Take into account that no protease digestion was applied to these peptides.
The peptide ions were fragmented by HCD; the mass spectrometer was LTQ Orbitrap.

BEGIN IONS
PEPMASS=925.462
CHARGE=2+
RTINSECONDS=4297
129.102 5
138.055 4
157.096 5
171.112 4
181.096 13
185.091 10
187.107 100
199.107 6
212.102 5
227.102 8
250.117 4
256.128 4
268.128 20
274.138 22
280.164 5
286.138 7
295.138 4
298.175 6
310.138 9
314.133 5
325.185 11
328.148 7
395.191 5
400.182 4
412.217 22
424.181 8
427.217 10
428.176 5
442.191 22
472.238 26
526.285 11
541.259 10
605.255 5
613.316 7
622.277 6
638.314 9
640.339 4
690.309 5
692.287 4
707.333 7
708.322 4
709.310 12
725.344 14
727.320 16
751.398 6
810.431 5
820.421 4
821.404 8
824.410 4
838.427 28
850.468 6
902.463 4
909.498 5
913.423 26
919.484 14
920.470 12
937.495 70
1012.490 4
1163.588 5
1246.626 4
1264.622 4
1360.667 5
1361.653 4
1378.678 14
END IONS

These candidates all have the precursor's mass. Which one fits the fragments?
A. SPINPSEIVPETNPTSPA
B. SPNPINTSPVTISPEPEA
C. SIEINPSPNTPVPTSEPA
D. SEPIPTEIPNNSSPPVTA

Answer: A (SPINPSEIVPETNPTSPA). The b and y ions that match come to 13 for A, 1 for B, 3 for C and 2 for D.

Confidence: 99%
Explained peaks:
157.096: a2
171.112: internal-PT-CO
181.096: internal-PT-H2O
185.091: b2
187.107: y2
199.107: internal-PT
212.102: internal-NP
227.102: internal-PE
256.128: y3-H2O
268.128: internal-PTS-H2O
274.138: y3
280.164: b3-H2O
286.138: internal-PTS
298.175: b3
310.138: internal-PET-H2O
314.133: internal-PSE
325.185: internal-PIN
328.148: internal-PET
395.191: b4-NH3
400.182: internal-NPTS
412.217: b4
427.217: internal-PSEI
428.176: internal-NPSE
442.191: internal-PETN
472.238: y5
526.285: internal-PSEIV
638.314: internal-PINPSE
707.333: b7-H2O
708.322: b7-NH3
725.344: b7
810.431: a8
820.421: b8-H2O
821.404: b8-NH3
838.427: b8
909.498: a9
913.423: y9
919.484: b9-H2O
920.470: b9-NH3
937.495: b9
1012.490: y10
1163.588: b11
1246.626: b12-H2O
1360.667: b13-H2O
1361.653: b13-NH3
1378.678: b13